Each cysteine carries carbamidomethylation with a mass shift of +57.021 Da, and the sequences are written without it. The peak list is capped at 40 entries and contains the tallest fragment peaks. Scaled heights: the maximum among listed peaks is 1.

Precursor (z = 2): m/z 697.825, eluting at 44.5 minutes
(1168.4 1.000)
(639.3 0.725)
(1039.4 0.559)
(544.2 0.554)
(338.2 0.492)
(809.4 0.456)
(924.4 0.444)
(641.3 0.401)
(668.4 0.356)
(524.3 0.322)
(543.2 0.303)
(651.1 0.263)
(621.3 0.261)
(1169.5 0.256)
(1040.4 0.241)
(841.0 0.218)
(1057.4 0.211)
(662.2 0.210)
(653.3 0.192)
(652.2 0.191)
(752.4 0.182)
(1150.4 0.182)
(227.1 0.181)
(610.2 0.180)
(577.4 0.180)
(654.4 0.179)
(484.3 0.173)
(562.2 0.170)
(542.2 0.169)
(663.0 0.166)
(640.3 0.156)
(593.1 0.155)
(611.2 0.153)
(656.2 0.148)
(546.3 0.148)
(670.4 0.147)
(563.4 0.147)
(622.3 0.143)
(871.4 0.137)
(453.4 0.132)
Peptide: ILEDDGLDADYR
Probability correct: 0.99
PTMs: none
Calculated monoisotopic mass: 1393.6361 Da
Intensity explained: 57%
Protein: glutamine synthetase (TCDM_13663, V5CHQ8)
Position in protein: 228-239
Measured neutral mass: 1393.635 Da
Order not fixed by the main ion series: A9-D10, Y11-R12
Fragment assignments:
- 1168.4: y10
- 639.3: y5
- 1039.4: y9
- 338.2: y2
- 809.4: y7
- 924.4: y8
- 641.3: y11²⁺
- 524.3: y4
- 621.3: y5-H2O
- 1169.5: y10+i
- 1040.4: y9+i
- 1057.4: b10
- 752.4: y6
- 1150.4: y10-H2O
- 227.1: b2
- 640.3: y5+i
- 871.4: b8

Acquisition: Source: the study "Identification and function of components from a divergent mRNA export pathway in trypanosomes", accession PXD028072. Biological source: Trypanosoma cruzi Dm28c. Sample conditions: strain: Dm28c; genotype: wild type. The digest was prepared with trypsin. What were the spectra measured on? LTQ Orbitrap XL ETD. Fragment m/z values are accurate only to about 0.5.